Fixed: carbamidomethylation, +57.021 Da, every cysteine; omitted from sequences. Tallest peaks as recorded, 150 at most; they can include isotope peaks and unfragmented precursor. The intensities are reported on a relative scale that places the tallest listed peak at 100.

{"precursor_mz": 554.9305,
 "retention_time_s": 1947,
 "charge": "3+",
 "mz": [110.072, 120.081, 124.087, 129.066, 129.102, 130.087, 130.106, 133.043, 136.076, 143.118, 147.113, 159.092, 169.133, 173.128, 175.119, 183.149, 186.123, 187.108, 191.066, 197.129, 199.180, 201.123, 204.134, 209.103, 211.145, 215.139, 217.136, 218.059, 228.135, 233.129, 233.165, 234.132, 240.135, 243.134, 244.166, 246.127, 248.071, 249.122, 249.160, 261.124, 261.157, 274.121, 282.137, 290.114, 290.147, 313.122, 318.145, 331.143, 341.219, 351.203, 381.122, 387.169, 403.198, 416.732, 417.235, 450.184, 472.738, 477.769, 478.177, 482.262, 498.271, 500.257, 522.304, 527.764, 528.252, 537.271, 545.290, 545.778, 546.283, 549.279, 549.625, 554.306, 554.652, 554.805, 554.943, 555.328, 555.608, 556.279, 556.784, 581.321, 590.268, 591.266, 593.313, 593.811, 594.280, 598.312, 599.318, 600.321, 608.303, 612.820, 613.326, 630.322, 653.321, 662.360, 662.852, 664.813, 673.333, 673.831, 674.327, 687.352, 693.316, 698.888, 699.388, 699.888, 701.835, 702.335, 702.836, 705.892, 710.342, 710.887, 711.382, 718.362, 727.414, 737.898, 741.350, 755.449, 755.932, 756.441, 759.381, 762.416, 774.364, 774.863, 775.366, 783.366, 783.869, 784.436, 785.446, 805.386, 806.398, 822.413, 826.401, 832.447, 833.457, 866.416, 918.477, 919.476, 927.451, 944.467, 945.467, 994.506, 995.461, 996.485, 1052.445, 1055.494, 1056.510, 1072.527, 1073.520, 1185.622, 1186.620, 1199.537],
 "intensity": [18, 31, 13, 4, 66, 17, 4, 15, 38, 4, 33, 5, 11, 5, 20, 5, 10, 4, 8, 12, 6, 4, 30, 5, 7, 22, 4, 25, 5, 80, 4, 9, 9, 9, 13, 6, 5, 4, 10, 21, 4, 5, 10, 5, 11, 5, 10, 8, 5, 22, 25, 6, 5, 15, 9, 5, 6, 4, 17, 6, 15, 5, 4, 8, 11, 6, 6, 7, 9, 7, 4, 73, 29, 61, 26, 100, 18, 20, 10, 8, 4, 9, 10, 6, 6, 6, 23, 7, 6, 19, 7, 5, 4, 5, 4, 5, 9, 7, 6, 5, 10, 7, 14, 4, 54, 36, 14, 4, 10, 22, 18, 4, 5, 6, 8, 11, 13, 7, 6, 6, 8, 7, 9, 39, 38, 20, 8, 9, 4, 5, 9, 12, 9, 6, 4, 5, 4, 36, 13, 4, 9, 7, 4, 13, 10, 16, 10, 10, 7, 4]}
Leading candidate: PYGCIQCGKTFFGK (confident)
Calculated monoisotopic mass: 1661.7694 Da | Precursor mass error: +0.2 ppm | Bond coverage: 13 of 13 | Measured neutral mass: 1661.770 Da | Residues the ladder does not order: none
Peak annotations: 120.081 F immonium, 129.102 y1-H2O, 130.087 y1-NH3, 130.106 y1-H2O isotope, 133.043 C(cam) immonium, 136.076 Y immonium, 147.113 y1, 186.123 y2-H2O, 187.108 y2-NH3, 204.134 y2, 218.059 internal GC, 233.129 a2, 234.132 a2 isotope, 246.127 internal CI-CO, 249.122 internal TF, 261.124 b2, 274.121 internal CI, 290.147 a3, 318.145 b3, 331.143 internal GCI, 351.203 y3, 381.122 internal YGC, 450.184 a4, 472.738 y8 2+, 478.177 b4, 498.271 y4, 527.764 y9-H2O 2+, 528.252 y9-NH3 2+, 591.266 b5, 593.313 y10 2+, 593.811 y10 2+ isotope, 599.318 y5, 600.321 y5 isotope, 664.813 y11-NH3 2+, 693.316 y12-NH3 2+, 701.835 y12 2+, 702.335 y12 2+ isotope, 702.836 y12 2+ 2nd isotope, 727.414 y6, 774.364 y13-H2O 2+, 774.863 y13-H2O 2+ isotope, 775.366 y13-H2O 2+ 2nd isotope, 783.366 y13 2+, 783.869 y13 2+ isotope, 784.436 y7, 785.446 y7 isotope, 944.467 y8, 945.467 y8 isotope, 1055.494 y9-NH3, 1072.527 y9

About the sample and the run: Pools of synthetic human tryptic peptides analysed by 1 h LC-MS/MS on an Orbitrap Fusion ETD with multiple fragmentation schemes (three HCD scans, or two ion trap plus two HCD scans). Spectra were acquired by HCD fragmentation. Origin: chemical peptide synthesis.